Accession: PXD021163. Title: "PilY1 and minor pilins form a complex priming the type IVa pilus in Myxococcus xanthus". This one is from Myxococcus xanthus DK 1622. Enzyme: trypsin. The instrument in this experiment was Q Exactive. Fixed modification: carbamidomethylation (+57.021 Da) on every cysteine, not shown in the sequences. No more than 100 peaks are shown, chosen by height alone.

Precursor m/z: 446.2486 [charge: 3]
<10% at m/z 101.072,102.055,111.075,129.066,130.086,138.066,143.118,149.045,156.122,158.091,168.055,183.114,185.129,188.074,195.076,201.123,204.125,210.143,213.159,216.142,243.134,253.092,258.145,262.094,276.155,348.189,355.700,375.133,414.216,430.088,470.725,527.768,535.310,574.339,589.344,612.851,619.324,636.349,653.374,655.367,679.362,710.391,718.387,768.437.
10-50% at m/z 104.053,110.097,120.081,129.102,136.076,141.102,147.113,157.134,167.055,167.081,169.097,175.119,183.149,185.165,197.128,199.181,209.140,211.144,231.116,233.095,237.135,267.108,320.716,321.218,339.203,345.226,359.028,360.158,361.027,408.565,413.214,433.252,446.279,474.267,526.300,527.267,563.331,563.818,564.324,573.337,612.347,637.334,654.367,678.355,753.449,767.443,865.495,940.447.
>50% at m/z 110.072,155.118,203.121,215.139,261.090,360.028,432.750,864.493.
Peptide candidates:
1) VMEIPIQLHEK	firm
Modifications: none
Chemical formula: C60H101N15O17S
Calculated mass: 1335.7221 Da
Error: +1.4 ppm
Matched intensity: 32%
Backbone bonds with an ion: 8 of 10
Peak assignments: 147.113 -> y1; 276.155 -> y2; 413.214 -> y3; 526.300 -> y4; 767.443 -> y6; 864.493 -> y7; 432.750 -> y7++; 231.116 -> b2; 360.158 -> b3; 129.102 -> y1-H2O; 130.086 -> y1-NH3; 258.145 -> y2-H2O; 636.349 -> y5-H2O; 637.334 -> y5-NH3; 203.121 -> a2; 339.203 -> PIQ internal; 589.344 -> PIQLH internal; 718.387 -> PIQLHE internal; 101.072 -> imm. Q; 102.055 -> imm. E; 104.053 -> imm. M; 110.072 -> imm. H; 111.075 -> imm. H 13C; 204.125 -> a2 13C; 414.216 -> y3 13C; 433.252 -> y7++ 13C; 865.495 -> y7 13C